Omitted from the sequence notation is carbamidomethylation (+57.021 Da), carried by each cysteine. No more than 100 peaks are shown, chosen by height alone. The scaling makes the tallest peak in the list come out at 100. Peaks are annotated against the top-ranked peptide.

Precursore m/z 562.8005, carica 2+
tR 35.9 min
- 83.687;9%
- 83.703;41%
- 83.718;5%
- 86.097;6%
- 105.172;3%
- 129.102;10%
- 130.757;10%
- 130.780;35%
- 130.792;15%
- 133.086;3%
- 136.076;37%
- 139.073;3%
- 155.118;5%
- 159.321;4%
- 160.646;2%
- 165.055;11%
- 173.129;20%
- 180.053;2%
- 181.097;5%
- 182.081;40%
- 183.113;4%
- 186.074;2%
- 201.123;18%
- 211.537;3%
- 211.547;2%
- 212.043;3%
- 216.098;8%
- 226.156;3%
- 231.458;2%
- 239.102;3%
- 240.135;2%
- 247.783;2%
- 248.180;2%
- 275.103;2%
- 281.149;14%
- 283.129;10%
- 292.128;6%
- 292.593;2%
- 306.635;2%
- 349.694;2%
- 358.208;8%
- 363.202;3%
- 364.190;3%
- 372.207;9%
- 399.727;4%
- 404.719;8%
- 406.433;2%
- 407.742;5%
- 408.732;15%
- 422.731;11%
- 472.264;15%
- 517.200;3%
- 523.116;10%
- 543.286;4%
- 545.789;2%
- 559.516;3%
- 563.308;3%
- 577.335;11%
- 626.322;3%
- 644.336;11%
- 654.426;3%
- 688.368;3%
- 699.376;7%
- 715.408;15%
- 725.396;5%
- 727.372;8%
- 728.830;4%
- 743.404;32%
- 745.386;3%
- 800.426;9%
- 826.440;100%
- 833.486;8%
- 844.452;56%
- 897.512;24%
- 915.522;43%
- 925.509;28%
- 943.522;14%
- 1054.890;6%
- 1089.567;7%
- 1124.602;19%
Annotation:
y1 +Y: 182.08
y2 +V: 281.15
b4: 543.29
b5 +T: 644.34
b6 +V: 743.40
b6^2: 372.21
b7 +T: 844.45
b7^2: 422.73
b8 +V: 943.52
b8^2: 472.26
y3-18: 364.19
b5-18: 626.32
b6-18: 725.40
b6-18^2: 363.20
b7-18: 826.44
b8-18: 925.51
a6: 715.41
a8: 915.52
parent: 1124.60
int TV-28: 173.13
int TV-18: 183.11
int TV: 201.12
immonium Y: 136.08
Possible sequences:
#1 RKEETVTVY - 0.98
PTMs: none | Theoretical neutral mass: 1123.5873 Da | Precursor error: -0.8 ppm | Bond coverage: 5 of 8 | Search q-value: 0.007 | Protein: Uridine-cytidine kinase 2 (UCK2, Q9BZX2) | Organism: Homo sapiens | Measured neutral mass: 1123.586 Da

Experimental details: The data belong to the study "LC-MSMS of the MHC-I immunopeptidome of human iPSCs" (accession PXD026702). Sample origin: Homo sapiens. Cell pellets lysed in detergent buffer, MHC-I complexes immunoprecipitated with W6/32 beads, acid-eluted, peptides desalted on C18 stage tips; nanoLC C18 (56 or 106 min gradient) on Q Exactive HF, positive mode, top-20 DDA. Conditions of this sample: strain: Fibro-iPSC; material: cells; treatment: interferon gamma; dose: 40 ng/mL; time: 72 hours; extract: MHC class I immunoprecipitation (W6/32). No enzymatic digestion preceded the measurement of these peptides. Mass spectrometer: Q Exactive HF.